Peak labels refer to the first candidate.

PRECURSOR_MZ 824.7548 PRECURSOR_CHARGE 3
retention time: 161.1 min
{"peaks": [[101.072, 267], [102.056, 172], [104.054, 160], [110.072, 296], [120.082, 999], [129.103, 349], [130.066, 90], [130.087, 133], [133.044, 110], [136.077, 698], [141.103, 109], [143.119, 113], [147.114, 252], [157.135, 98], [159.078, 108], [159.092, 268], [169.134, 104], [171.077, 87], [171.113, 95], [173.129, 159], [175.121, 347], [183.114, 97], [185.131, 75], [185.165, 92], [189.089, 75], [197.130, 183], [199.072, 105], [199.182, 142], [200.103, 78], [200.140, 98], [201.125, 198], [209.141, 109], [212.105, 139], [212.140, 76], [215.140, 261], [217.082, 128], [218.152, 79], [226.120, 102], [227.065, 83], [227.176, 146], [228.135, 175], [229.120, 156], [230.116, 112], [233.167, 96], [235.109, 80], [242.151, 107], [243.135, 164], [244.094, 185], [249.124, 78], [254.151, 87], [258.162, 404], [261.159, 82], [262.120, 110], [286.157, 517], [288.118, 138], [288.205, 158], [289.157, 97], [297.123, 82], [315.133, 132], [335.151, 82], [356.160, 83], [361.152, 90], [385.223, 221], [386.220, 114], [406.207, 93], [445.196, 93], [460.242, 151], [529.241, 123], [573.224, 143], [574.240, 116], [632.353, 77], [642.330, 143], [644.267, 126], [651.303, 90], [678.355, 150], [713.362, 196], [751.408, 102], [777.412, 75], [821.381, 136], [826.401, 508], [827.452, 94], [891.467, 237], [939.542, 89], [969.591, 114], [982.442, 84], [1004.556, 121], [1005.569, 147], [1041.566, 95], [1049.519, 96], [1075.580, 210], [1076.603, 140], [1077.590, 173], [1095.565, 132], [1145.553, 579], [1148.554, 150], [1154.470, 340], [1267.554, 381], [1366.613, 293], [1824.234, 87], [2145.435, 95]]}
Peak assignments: [(175.121, "y1 +R"), (335.151, "y2 +C[Carbamidomethyl]"), (821.381, "y6"), (1145.553, "y9 +PNL"), (529.241, "b4"), (642.330, "b5 +I"), (713.362, "b6 +A"), (939.542, "b8 +LL"), (102.056, "imm E"), (110.072, "imm H"), (133.044, "imm C(cam)"), (136.077, "imm Y")]
Hits:
- DYHLIALLTSEAPNLNC[Carbamidomethyl]VLC[Carbamidomethyl]R, probability 0.90
PTMs: carbamidomethylation on C17 and carbamidomethylation on C20
Chemical formula: C107H174N30O33S2
Theoretical neutral mass: 2471.2301 Da
Precursor mass error: +5.0 ppm
Intensity explained: 18%
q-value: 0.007
Protein match: Dolichyl-diphosphooligosaccharide--protein glycotransferase (CAALFM_C505020CA, Q5AK26)
Order not fixed by the main ion series: D1-L4, T9-A12, P13-L15, N16-L19

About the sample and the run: Origin (species): Candida albicans. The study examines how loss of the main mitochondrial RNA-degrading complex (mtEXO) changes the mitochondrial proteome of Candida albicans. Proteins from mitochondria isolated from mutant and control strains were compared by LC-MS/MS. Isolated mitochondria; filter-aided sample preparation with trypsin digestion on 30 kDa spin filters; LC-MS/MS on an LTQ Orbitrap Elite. The sample: material: isolated mitochondria; extract: FASP trypsin digest. Proteins were cut into peptides with trypsin. Instrument: LTQ Orbitrap Elite; fragmentation: HCD.